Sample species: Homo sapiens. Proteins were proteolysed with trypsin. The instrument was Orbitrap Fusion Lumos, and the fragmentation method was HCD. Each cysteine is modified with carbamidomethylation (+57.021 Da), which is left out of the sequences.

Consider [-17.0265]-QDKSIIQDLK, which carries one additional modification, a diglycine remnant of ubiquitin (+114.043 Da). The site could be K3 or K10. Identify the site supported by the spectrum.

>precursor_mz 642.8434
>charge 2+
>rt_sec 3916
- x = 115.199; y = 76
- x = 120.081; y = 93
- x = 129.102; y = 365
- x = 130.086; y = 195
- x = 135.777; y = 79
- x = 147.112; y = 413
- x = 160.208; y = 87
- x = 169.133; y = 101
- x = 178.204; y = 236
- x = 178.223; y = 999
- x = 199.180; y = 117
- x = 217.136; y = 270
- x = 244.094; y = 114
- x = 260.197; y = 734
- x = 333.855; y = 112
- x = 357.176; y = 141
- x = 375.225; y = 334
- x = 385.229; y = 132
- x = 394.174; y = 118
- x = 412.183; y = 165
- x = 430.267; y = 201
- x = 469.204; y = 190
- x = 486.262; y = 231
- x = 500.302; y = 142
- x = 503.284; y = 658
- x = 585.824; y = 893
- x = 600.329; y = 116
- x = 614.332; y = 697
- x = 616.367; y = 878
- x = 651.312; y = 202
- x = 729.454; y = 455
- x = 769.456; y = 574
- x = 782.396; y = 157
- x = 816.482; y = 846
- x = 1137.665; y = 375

y2 at 260.197, y5 at 616.367 and y7 at 816.482 will fit K3 but will not fit K10. The residue carrying it is K3: [-17.0265]-QDK[+114.0429]SIIQDLK.

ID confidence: 0.99
Peaks accounted for:
  129.102 y1-H2O
  130.086 y1-NH3
  147.112 y1
  244.094 internal-QD
  260.197 y2
  357.176 internal-IQD
  375.225 y3
  469.204 b3
  486.262 y4-NH3
  503.284 y4
  616.367 y5
  651.312 b5-H2O
  729.454 y6
  782.396 b6
  816.482 y7